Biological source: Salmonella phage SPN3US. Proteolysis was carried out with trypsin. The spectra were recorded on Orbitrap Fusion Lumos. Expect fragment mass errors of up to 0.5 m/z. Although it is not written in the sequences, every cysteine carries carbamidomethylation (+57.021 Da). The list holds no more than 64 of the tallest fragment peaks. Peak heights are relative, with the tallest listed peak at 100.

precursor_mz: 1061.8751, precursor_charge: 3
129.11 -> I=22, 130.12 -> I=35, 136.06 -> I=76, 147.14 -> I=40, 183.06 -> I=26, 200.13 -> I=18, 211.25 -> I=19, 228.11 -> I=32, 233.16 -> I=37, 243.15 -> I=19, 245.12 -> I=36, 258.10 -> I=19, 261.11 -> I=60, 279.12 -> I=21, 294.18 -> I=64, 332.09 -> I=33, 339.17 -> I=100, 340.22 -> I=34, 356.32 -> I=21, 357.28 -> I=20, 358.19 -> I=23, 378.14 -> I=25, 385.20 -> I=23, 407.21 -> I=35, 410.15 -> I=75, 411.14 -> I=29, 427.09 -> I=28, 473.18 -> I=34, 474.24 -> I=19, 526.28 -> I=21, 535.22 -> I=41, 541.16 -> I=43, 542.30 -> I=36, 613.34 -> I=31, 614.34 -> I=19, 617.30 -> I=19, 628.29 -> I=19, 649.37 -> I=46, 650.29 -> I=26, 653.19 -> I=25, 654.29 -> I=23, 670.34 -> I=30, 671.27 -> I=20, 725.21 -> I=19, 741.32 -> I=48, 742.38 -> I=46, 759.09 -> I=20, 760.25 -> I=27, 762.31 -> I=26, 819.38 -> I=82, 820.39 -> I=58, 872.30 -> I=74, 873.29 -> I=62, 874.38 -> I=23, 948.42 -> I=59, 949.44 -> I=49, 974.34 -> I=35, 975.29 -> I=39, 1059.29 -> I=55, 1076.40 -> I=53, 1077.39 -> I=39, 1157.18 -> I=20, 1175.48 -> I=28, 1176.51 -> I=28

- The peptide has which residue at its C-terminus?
  The residue is lysine (K).

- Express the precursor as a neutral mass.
  In daltons, 3182.603, from (m/z − 1.00728) × 3.

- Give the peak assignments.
  147.14 -> y1; 294.18 -> y2; 407.21 -> y3; 535.22 -> y4; 649.37 -> y5; 762.31 -> y6; 819.38 -> y7; 948.42 -> y8; 1076.40 -> y9; 1175.48 -> y10; 261.11 -> b2; 332.09 -> b3; 670.34 -> b6; 741.32 -> b7; 872.30 -> b8; 129.11 -> y1-H2O; 243.15 -> b2-H2O; 653.19 -> b6-NH3; 233.16 -> a2; 136.06 -> Y immonium; 1077.39 -> y9 13C

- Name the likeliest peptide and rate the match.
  {"LFAPLQAMPFIDGTEVDYVQEGLNQLFK": "99%"}

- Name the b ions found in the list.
  b2, b3, b6, b7 and b8.

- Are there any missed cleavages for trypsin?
  Missed sites: 0.